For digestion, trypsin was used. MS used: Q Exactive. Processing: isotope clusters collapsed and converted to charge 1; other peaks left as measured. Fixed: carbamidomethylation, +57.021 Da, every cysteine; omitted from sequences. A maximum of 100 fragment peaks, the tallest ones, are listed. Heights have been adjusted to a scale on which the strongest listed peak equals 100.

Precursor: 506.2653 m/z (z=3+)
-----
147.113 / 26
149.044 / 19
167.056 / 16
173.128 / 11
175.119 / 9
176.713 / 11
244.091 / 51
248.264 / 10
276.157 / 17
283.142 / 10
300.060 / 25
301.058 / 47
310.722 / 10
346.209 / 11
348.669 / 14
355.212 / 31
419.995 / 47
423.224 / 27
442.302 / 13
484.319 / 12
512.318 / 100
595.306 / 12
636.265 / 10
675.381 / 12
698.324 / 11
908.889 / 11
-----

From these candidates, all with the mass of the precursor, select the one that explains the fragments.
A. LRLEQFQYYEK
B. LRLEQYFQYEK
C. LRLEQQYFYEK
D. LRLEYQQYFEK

LRLEYQQYFEK, option D.

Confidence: firm
Identified fragments: y_1 = 147.113, y_2 = 276.157, y_5-H2O++ = 348.669, y_3 = 423.224, b_4 = 512.318, b_5 = 675.381